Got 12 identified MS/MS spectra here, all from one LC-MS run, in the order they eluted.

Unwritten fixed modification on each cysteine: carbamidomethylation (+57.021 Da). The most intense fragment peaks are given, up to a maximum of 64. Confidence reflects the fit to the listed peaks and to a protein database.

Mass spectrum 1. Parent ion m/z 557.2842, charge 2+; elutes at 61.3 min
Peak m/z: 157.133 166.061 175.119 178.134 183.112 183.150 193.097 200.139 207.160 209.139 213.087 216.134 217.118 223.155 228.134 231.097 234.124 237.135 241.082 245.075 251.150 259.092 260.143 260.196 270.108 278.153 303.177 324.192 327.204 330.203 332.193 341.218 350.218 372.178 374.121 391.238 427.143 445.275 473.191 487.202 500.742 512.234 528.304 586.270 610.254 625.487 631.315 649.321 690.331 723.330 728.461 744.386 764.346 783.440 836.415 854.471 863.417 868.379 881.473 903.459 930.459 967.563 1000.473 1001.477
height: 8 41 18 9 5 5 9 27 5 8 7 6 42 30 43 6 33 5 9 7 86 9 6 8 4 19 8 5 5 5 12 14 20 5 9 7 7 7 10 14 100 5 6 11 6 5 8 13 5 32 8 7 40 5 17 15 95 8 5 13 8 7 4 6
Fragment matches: 278.153 is y2; 391.238 is y3; 649.321 is y5; 764.346 is y6; 863.417 is y7; 1000.473 is y8; 500.742 is y8++; 251.150 is b2; 350.218 is b3; 723.330 is b6; 836.415 is b7; 260.143 is y2-H2O; 631.315 is y5-H2O; 223.155 is a2; 209.139 is HV-CO internal; 231.097 is EE-CO internal; 237.135 is HV internal; 241.082 is EE-H2O internal; 245.075 is DE internal; 259.092 is EE internal; 372.178 is EEL internal; 374.121 is DEE internal; 473.191 is VDEE internal; 487.202 is DEEL internal
Rank 1: LHVDEELMK
Assignment confidence: confident, 99%
Modifications: none; Theoretical neutral mass: 1112.5536 Da; Backbone bonds with an ion: 6 of 8; Measured neutral mass: 1112.554 Da; Residues the ladder does not order: M8-K9

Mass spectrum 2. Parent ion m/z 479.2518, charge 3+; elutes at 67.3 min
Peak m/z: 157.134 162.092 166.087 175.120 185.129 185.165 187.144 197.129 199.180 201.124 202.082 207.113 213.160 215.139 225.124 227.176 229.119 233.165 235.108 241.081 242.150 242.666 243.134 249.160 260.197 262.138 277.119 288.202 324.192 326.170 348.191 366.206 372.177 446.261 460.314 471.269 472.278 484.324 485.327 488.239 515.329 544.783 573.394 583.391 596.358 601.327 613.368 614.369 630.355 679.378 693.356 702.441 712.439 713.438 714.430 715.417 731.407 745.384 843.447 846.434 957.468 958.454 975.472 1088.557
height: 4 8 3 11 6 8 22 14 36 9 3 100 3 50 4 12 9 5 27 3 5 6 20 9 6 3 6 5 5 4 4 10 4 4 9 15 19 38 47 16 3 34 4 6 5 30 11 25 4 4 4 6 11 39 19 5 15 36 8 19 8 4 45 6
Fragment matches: 446.261 is y4; 731.407 is y6; 366.206 is y6++; 846.434 is y7; 975.472 is y8; 488.239 is y8++; 1088.557 is y9; 544.783 is y9++; 601.327 is y10++; 235.108 is b2; 348.191 is b3; 957.468 is y8-H2O; 958.454 is y8-NH3; 207.113 is a2
Rank 1: SFLIEDERPTTK
Assignment confidence: confident, 99%
Modifications: none; Theoretical neutral mass: 1434.7355 Da; Backbone bonds with an ion: 6 of 11; Measured neutral mass: 1434.734 Da; Residues the ladder does not order: S1-F2, E7-R8, P9-K12

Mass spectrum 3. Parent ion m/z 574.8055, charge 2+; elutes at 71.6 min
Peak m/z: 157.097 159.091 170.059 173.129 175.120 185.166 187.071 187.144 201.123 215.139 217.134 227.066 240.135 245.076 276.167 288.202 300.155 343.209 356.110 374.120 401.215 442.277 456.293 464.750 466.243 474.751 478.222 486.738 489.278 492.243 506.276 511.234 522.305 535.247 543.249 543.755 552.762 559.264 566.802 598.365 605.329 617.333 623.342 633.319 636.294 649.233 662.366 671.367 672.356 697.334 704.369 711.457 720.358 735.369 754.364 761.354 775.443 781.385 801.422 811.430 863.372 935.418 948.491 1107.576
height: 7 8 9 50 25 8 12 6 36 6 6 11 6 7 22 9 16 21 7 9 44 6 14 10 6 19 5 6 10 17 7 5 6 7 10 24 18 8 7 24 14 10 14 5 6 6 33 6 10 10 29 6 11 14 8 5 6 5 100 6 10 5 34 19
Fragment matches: 175.120 is y1; 276.167 is y2; 489.278 is y4; 617.333 is y5; 704.369 is y6; 801.422 is y7; 401.215 is y7++; 948.491 is y8; 474.751 is y8++; 201.123 is b2; 173.129 is a2
Rank 1: SIFPSQVNTR
Assignment confidence: confident, 99%
Modifications: none; Theoretical neutral mass: 1147.5986 Da; Backbone bonds with an ion: 7 of 9; Measured neutral mass: 1147.596 Da; Residues the ladder does not order: S1-I2, V7-N8

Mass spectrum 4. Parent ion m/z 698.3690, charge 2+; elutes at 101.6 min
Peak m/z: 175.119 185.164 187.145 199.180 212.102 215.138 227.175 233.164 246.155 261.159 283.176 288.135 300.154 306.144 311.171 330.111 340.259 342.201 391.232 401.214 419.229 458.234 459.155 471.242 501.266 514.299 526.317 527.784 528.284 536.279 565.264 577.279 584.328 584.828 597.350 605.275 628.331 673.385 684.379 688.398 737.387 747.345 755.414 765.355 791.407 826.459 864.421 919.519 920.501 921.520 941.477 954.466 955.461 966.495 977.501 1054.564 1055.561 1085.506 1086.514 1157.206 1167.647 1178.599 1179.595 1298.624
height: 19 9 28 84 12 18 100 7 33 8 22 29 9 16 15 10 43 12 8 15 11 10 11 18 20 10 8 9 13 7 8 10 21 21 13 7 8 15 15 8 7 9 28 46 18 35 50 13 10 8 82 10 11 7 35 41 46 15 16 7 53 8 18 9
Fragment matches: 765.355 is y7; 864.421 is y8; 977.501 is y9; 306.144 is b3; 419.229 is b4; 688.398 is b7; 747.345 is y7-H2O; 288.135 is b3-H2O; 401.214 is b4-H2O; 514.299 is b5-H2O; 391.232 is a4
Rank 1: ASFLLVGQTNSMK
Assignment confidence: fairly confident, 90%
Modifications: none; Theoretical neutral mass: 1394.7228 Da; Backbone bonds with an ion: 5 of 12; Measured neutral mass: 1394.723 Da; Residues the ladder does not order: A1-F3, Q8-K13
Further peaks fit a co-eluting peptide: IILIDAASHATLR, charge 2, m/z 697.41; its peaks: 175.119 is y1; 227.175 is b2; 340.259 is b3; 684.379 is y6; 755.414 is y7; 941.477 is y9; 1054.564 is y10; 1167.647 is y11

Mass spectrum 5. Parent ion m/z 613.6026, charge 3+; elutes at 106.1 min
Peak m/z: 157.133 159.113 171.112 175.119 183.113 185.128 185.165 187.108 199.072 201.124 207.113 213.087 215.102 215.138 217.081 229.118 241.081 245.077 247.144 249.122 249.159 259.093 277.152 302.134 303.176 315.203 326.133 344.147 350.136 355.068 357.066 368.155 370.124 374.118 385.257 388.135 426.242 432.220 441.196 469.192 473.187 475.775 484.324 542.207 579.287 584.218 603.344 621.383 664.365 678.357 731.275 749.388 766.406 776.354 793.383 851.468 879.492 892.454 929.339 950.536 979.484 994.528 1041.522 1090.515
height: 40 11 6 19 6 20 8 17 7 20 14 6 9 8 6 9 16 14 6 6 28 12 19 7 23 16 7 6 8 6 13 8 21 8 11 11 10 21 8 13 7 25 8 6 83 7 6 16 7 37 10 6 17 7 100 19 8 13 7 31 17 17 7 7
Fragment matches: 175.119 is y1; 303.176 is y2; 432.220 is y3; 579.287 is y4; 678.357 is y5; 793.383 is y6; 892.454 is y7; 979.484 is y8; 259.093 is b2; 388.135 is b3; 731.275 is b6; 776.354 is y6-NH3; 1090.515 is y9-H2O; 241.081 is b2-H2O; 370.124 is b3-H2O; 469.192 is b4-H2O; 584.218 is b5-H2O; 929.339 is b8-H2O; 159.113 is SV-CO internal; 187.108 is SV internal; 199.072 is ES-H2O internal; 201.124 is EV-CO internal; 215.102 is VD internal; 217.081 is ES internal; 229.118 is EV internal; 245.077 is DE internal; 247.144 is VF internal; 302.134 is SVD internal; 326.133 is EVD-H2O internal; 344.147 is EVD internal; 374.118 is DEE internal; 473.187 is EEVD internal
Rank 1: EEEVDEESVDVFEQR
Assignment confidence: confident, 99%
Modifications: none; Theoretical neutral mass: 1837.7854 Da; Backbone bonds with an ion: 11 of 14; Measured neutral mass: 1837.786 Da; Residues the ladder does not order: V4-E6

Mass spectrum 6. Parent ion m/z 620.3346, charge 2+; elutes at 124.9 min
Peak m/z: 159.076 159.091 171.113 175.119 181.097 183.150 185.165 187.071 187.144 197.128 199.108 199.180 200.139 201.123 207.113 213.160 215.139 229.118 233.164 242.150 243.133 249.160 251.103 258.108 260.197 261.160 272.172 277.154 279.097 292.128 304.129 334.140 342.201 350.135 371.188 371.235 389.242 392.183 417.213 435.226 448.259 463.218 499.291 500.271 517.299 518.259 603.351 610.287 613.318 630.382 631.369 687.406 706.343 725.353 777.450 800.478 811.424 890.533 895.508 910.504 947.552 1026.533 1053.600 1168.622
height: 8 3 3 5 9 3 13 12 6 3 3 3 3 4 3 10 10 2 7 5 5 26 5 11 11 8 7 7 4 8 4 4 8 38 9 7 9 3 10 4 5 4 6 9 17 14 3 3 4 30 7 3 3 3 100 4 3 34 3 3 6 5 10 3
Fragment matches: 260.197 is y2; 389.242 is y3; 517.299 is y4; 630.382 is y5; 777.450 is y6; 890.533 is y7; 1053.600 is y8; 1168.622 is y9; 187.071 is b2; 350.135 is b3; 463.218 is b4; 610.287 is b5; 499.291 is y4-H2O; 500.271 is y4-NH3; 159.076 is a2; 435.226 is a4; 215.139 is EL-CO internal; 233.164 is IF-CO internal; 242.150 is IQ internal; 243.133 is EL internal; 249.160 is YI-CO internal; 251.103 is DY-CO internal; 258.108 is QE internal; 261.160 is IF internal; 277.154 is YI internal; 279.097 is DY internal; 392.183 is DYI internal; 518.259 is FIQE internal
Rank 1: ADYIFIQELK
Assignment confidence: confident, 99%
Modifications: none; Theoretical neutral mass: 1238.6547 Da; Backbone bonds with an ion: 8 of 9; Measured neutral mass: 1238.655 Da; Residues the ladder does not order: L9-K10

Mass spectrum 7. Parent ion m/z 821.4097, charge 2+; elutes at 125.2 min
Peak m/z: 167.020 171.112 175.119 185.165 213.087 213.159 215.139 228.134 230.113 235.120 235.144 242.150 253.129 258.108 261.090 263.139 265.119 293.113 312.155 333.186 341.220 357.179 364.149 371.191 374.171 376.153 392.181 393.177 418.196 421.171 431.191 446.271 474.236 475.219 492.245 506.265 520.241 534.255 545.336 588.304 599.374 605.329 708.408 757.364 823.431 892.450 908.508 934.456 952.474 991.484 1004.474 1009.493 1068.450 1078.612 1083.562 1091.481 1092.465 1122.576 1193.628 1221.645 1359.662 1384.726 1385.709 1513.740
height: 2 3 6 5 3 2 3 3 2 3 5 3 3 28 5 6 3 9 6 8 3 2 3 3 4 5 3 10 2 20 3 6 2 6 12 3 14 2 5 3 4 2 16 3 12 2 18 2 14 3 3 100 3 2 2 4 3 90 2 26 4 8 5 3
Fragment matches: 175.119 is y1; 333.186 is y3; 446.271 is y4; 545.336 is y5; 708.408 is y6; 823.431 is y7; 952.474 is y8; 1009.493 is y9; 1122.576 is y10; 1221.645 is y11; 1513.740 is y13; 258.108 is b3; 421.171 is b4; 520.241 is b5; 934.456 is y8-H2O; 991.484 is y9-H2O; 230.113 is a3; 393.177 is a4; 492.245 is a5; 171.112 is LG internal; 185.165 is VL-CO internal; 213.159 is VL internal; 235.144 is YV-CO internal; 263.139 is YV internal; 265.119 is EY-CO internal; 293.113 is EY internal; 364.149 is AEY internal; 374.171 is EYV-H2O internal; 392.181 is EYV internal
Rank 1: GAEYVLGEDYVLSAR
Assignment confidence: confident, 99%
Modifications: none; Theoretical neutral mass: 1640.8046 Da; Backbone bonds with an ion: 12 of 14; Measured neutral mass: 1640.805 Da; Residues the ladder does not order: G1-A2, S13-A14

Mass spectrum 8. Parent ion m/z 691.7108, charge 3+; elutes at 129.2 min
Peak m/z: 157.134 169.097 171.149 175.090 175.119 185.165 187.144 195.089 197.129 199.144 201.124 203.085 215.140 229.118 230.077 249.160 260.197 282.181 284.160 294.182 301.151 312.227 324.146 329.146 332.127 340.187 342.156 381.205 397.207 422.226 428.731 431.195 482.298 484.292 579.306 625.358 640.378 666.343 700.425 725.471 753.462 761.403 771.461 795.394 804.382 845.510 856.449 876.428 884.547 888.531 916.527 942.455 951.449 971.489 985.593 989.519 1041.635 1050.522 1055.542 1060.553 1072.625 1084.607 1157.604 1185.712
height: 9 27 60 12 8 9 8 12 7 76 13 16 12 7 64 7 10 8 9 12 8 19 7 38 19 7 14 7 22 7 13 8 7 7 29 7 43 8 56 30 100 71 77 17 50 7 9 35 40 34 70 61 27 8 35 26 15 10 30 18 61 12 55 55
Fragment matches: 422.226 is y4; 761.403 is y7; 381.205 is y7++; 876.428 is y8; 989.519 is y9; 1060.553 is y10; 1157.604 is y11; 579.306 is y11++; 640.378 is b6; 753.462 is b7; 916.527 is b8; 1084.607 is b10; 725.471 is a7; 888.531 is a8; 282.181 is PAI internal; 340.187 is PLE internal; 397.207 is PAID internal
Rank 1: RLAELGIYPAIDPLESTSK
Assignment confidence: fairly confident, 90%
Modifications: none; Theoretical neutral mass: 2072.1154 Da; Backbone bonds with an ion: 8 of 18; Measured neutral mass: 2072.111 Da; Residues the ladder does not order: R1-G6, P13-E15, S16-K19
Further peaks fit a co-eluting peptide: VVLSTIAPTELLK, charge 2, m/z 692.43; its peaks: 199.144 is b2; 260.197 is y2; 312.227 is b3; 700.425 is y6; 771.461 is y7; 884.547 is y8; 985.593 is y9; 1072.625 is y10; 1185.712 is y11

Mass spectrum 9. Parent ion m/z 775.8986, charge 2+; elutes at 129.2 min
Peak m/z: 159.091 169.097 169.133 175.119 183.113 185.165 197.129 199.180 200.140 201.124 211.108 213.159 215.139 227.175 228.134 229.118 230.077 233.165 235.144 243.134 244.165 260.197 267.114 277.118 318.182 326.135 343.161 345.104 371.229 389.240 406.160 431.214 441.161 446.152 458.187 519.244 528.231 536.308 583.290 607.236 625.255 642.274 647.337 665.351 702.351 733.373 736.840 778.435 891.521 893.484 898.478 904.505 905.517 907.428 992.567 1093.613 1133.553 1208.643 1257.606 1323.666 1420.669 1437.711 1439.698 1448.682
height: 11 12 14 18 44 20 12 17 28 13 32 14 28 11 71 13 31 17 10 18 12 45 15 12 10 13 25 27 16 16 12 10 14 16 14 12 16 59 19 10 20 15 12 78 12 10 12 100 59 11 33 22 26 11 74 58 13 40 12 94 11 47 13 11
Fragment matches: 260.197 is y2; 389.240 is y3; 536.308 is y4; 665.351 is y5; 778.435 is y6; 891.521 is y7; 992.567 is y8; 1093.613 is y9; 1208.643 is y10; 1323.666 is y11; 1437.711 is y12; 228.134 is b2; 343.161 is b3; 458.187 is b4; 371.229 is y3-H2O; 647.337 is y5-H2O; 211.108 is b2-NH3; 326.135 is b3-NH3; 441.161 is b4-NH3; 642.274 is b6-H2O; 200.140 is a2; 197.129 is TL-H2O internal; 199.180 is LI-CO internal; 215.139 is TL internal; 227.175 is LI internal; 230.077 is ND internal; 243.134 is IE internal; 277.118 is EF internal; 345.104 is NDD internal; 406.160 is EFE internal; 431.214 is DTTL internal; 446.152 is NDDT internal; 519.244 is IEFE internal
Rank 1: INDDTTLIEFELK
Assignment confidence: confident, 99%
Modifications: none; Theoretical neutral mass: 1549.7876 Da; Backbone bonds with an ion: 11 of 12; Measured neutral mass: 1549.783 Da; Residues the ladder does not order: L12-K13

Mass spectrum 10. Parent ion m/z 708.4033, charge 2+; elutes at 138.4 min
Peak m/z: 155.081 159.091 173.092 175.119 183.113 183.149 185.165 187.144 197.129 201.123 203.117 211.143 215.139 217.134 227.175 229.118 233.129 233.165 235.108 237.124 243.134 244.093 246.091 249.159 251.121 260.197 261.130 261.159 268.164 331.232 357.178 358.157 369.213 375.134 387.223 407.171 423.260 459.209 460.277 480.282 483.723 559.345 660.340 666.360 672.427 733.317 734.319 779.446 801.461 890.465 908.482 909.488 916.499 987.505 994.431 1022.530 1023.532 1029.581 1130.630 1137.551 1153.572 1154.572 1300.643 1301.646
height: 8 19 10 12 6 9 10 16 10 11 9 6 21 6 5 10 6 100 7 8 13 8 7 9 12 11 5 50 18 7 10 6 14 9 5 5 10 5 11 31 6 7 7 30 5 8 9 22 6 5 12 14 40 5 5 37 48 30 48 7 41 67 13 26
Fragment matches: 260.197 is y2; 331.232 is y3; 460.277 is y4; 559.345 is y5; 672.427 is y6; 916.499 is y8; 1029.581 is y9; 1130.630 is y10; 173.092 is b2; 387.223 is b4; 155.081 is b2-H2O; 268.164 is b3-H2O; 369.213 is b4-H2O; 459.209 is TIDE internal
Rank 1: ATLTIDEIVEAIK
Assignment confidence: confident, 99%
Modifications: none; Theoretical neutral mass: 1414.7919 Da; Backbone bonds with an ion: 9 of 12; Measured neutral mass: 1414.792 Da; Residues the ladder does not order: A1-T2, D6-E7, I12-K13
Further peaks fit a co-eluting peptide: IFMNELWGYIK, charge 2, m/z 707.37; its peaks: 261.159 is b2; 423.260 is y3; 480.282 is y4; 666.360 is y5; 779.446 is y6; 908.482 is y7; 1022.530 is y8; 1153.572 is y9; 1300.643 is y10

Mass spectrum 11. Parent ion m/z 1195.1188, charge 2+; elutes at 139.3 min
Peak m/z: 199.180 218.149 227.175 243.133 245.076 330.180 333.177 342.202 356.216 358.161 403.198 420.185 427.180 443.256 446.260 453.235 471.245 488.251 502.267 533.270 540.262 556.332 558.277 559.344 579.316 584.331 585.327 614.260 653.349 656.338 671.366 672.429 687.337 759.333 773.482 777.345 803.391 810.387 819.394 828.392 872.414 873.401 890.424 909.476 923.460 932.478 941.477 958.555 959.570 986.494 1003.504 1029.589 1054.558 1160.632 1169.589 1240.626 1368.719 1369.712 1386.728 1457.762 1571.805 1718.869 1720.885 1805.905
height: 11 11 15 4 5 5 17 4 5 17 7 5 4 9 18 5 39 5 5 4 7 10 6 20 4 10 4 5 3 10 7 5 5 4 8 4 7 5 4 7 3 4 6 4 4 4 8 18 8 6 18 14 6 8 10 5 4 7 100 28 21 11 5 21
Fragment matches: 218.149 is y2; 333.177 is y3; 446.260 is y4; 559.344 is y5; 672.429 is y6; 773.482 is y7; 958.555 is y9; 1029.589 is y10; 1160.632 is y11; 1386.728 is y13; 1457.762 is y14; 1571.805 is y15; 1718.869 is y16; 1805.905 is y17; 227.175 is b2; 356.216 is b3; 471.245 is b4; 584.331 is b5; 671.366 is b6; 932.478 is b8; 1003.504 is b9; 1368.719 is y13-H2O; 1369.712 is y13-NH3; 453.235 is b4-H2O; 653.349 is b6-H2O; 199.180 is a2; 556.332 is a5; 243.133 is LE internal; 245.076 is ED internal; 342.202 is IID internal; 358.161 is LED internal; 420.185 is SFNA internal; 614.260 is PEMAGQ internal
Rank 1: LLEDISFNAPEMAGQTIIIDAK
Assignment confidence: confident, 99%
Modifications: none; Theoretical neutral mass: 2388.2247 Da; Backbone bonds with an ion: 17 of 21; Measured neutral mass: 2388.223 Da; Residues the ladder does not order: P10-E11, G14-Q15, A21-K22

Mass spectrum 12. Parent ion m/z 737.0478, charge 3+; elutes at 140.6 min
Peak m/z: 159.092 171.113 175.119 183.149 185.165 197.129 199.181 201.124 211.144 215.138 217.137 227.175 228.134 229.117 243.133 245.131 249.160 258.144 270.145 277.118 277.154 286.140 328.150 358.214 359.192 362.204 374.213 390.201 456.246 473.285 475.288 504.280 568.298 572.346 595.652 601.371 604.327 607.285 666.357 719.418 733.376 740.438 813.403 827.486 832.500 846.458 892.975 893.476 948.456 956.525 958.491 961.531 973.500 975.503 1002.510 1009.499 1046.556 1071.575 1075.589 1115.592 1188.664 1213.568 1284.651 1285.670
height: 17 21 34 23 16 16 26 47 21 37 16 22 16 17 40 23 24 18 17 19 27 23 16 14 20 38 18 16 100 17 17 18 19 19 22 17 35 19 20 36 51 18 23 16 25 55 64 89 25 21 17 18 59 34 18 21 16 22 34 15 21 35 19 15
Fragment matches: 175.119 is y1; 473.285 is y4; 740.438 is y7; 827.486 is y8; 572.346 is b5; 956.525 is y9-H2O; 171.113 is a2
Rank 1: PTFLLVNDDGYFSPGINALR
Assignment confidence: fairly confident, 90%
Modifications: none; Theoretical neutral mass: 2208.1215 Da; Backbone bonds with an ion: 5 of 19; Measured neutral mass: 2208.122 Da; Residues the ladder does not order: P1-L5, V6-F12, P14-I16, N17-L19

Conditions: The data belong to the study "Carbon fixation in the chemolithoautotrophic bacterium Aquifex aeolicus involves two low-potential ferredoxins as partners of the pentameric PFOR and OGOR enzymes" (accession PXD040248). organism=Aquifex aeolicus. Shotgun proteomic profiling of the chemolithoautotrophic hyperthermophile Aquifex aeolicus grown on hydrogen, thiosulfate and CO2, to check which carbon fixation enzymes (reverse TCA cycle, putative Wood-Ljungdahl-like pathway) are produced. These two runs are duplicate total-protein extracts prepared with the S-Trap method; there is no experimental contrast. The sample: strain: VF5; material: cells; medium: SME mineral medium with thiosulfate under H2/CO2; time: late exponential phase; extract: total protein extract (5% SDS), S-Trap digestion. The proteins were cleaved with trypsin. These are HCD spectra acquired on Q Exactive.